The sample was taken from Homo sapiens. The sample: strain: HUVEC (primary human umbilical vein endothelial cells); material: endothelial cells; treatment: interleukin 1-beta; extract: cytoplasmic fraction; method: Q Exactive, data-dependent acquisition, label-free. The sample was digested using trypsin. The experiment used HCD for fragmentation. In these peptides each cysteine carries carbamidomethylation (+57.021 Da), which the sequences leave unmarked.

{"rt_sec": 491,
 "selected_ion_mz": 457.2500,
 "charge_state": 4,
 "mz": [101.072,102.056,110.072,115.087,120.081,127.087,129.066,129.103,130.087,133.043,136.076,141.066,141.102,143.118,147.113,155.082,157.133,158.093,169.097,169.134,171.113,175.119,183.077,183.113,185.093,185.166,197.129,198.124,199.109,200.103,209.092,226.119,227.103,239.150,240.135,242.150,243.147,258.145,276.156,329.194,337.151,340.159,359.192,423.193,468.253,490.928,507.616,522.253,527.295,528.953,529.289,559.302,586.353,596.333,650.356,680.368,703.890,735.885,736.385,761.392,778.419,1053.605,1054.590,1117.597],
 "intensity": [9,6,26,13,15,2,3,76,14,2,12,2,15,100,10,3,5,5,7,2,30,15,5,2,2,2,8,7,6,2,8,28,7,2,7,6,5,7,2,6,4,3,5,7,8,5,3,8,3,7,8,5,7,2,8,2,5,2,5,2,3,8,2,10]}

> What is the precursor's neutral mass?
1824.971 Da, calculated as (m/z − 1.00728) × 4.

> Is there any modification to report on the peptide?
Affirmative: oxidation on M14.

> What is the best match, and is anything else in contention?
1) GLAPQNKPELQKVM[Oxidation]EK (0.99)

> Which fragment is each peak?
a2 at 143.118, y1-H2O at 129.103, b2 at 171.113, y1-NH3 at 130.087, y1 at 147.113, y9 at 1117.597, imm. Q at 101.072, y13^3 13C at 529.289, b9^2 at 468.253, y5 at 650.356, y5-CH4SO at 586.353, y13^3 at 528.953, y2-H2O at 258.145, y3 at 423.193, b3 at 242.150, imm. E at 102.056, y9^2 at 559.302, y3-CH4SO at 359.192, y6 at 778.419, y11^2 at 680.368, y6-NH3 at 761.392, y12-NH3^2 at 735.885, y2 at 276.156

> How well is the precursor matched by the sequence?
Error in ppm: -3.2 (calculated m/z 457.2515).

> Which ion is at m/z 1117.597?
The m/z 1117.597 peak is y9, meaning the last 9 residues (PELQKVMEK), charge 1+.

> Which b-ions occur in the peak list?
b2, b3 and b9.

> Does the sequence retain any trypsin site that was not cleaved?
1; cleavage was missed after K12.